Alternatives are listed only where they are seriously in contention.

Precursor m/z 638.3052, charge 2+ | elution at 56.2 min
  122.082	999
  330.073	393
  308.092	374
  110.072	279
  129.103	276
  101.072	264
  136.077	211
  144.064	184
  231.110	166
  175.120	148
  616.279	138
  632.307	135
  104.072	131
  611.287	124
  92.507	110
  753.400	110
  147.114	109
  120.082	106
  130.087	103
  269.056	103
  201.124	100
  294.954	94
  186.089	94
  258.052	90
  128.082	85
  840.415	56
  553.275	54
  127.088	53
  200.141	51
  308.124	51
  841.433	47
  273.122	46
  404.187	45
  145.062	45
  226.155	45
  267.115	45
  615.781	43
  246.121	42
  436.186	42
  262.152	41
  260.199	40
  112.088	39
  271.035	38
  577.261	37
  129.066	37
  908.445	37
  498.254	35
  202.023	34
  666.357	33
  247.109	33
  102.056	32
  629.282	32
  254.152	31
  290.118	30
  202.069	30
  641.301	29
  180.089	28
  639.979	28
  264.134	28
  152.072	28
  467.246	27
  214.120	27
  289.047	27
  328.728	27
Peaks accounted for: [(101.072, "imm. Q"), (112.088, "imm. R-NH3"), (136.077, "imm. Y"), (145.062, "b2"), (175.120, "y1"), (262.152, "y2"), (273.122, "b3"), (436.186, "b4"), (553.275, "y4"), (666.357, "y5"), (753.400, "y6"), (840.415, "y7")]
Potential peptides: {"SGQYSSLYQSR": "90%"}
Mods: none; Elemental formula: C54H82N16O20; Explained intensity: 17%; Protein: Laminin subunit beta-1 (A0A4D5RS45); Residues: 37-47; Protein's organism: Ixodes scapularis; Observed mass: 1274.596 Da

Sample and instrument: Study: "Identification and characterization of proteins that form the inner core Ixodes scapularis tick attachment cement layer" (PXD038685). Species in the dataset: Ixodes scapularis and Oryctolagus cuniculus. The study identifies proteins forming the inner core layer of Ixodes scapularis attachment cement, aiming to find targets whose disruption would prevent tick feeding. Cement was isolated by laser-capture microdissection from cryosections of rabbit skin biopsies at sites where adult female ticks had been attached for 6 h or 24 h, and proteins were identified by LC-MS/MS, with unfed tick mouthparts used for comparison. Enzyme used for proteolysis: trypsin. MS used: Q Exactive HF.